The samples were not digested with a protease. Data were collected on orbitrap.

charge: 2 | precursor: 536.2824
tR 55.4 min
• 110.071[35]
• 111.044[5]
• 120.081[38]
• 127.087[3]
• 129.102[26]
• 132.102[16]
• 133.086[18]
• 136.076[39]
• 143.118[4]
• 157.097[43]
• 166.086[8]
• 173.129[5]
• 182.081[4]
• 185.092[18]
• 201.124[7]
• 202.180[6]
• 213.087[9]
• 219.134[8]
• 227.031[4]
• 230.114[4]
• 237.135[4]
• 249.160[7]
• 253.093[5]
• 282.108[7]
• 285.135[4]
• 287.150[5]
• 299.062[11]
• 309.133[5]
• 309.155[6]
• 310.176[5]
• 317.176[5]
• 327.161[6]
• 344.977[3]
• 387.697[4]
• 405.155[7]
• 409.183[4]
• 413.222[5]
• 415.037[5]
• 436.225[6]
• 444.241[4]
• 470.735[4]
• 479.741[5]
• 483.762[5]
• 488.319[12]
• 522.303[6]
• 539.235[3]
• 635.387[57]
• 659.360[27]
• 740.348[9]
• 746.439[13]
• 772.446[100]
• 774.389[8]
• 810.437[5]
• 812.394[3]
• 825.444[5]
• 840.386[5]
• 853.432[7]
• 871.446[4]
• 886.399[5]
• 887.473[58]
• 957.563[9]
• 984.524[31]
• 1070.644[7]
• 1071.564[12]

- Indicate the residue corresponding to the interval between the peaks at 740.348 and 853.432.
  The spacing comes out at 113.084. That corresponds to leucine or isoleucine (L/I), residue mass 113.084.

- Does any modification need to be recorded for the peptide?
  None.

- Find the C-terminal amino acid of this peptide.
  L/I (leucine or isoleucine).

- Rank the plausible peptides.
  {"SPDHFRLSL": "confident"}

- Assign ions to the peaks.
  {"immonium H": 110.071, "immonium F": 120.081, "y1": 132.102, "a2": 157.097, "b2": 185.092, "y2-H2O": 201.124, "internal-PD": 213.087, "y2": 219.134, "internal-DH": 253.093, "b3-H2O": 282.108, "internal-HF": 285.135, "y7++": 444.241, "b8++": 470.735, "y8-H2O++": 483.762, "y4": 488.319, "y5": 635.387, "b6": 740.348, "y6": 772.446, "b7": 853.432, "y7": 887.473, "y8": 984.524, "prec": 1071.564}